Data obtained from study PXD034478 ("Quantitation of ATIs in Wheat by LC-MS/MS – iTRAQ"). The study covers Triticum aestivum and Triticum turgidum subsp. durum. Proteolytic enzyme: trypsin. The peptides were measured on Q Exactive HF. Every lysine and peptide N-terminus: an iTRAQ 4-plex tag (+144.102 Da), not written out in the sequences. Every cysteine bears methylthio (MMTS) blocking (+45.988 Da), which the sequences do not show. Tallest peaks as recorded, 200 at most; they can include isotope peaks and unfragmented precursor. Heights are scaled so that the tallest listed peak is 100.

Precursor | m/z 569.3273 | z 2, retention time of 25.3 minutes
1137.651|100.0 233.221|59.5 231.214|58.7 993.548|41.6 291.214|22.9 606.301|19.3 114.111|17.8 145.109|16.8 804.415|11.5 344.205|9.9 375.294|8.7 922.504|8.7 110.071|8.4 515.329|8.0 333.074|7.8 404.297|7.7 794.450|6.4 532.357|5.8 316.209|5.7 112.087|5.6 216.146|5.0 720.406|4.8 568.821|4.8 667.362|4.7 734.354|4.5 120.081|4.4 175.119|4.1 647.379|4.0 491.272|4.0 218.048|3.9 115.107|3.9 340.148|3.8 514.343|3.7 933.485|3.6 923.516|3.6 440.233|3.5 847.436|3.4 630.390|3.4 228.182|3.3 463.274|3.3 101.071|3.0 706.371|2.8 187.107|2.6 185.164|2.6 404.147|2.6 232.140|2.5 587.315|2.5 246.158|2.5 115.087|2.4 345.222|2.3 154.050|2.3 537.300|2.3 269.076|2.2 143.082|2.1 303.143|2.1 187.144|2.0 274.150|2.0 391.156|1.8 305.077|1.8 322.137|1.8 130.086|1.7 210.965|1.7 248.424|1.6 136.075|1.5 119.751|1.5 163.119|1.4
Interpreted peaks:
291.214	y1+ +K
404.297	y2+ +L
532.357	y3+ +Q
647.379	y4+ +D
794.450	y5+ +F
922.504	y7+ +GA
216.146	b1+ +A
344.205	b3+ +GA
491.272	b4+ +F
606.301	b5+ +D
734.354	b6+ +Q
847.436	b7+ +L
514.343	y3-H2O+
515.329	y3-NH3+
316.209	a3+
463.274	a4+
1137.651	precursor+
101.071	immonium Q
120.081	immonium F
145.109	whole tag
114.111	reporter ion
115.107	reporter ion
Rank 1: AGAFDQLK (99%)
Mods: only the fixed ones
Elemental formula: C46[13C]6H84N12[15N]2O14
Share of listed intensity explained: 47%
Bond coverage: 6 of 7
Neutral mass: 1136.640 Da
Stretches of unproven order: G2-A3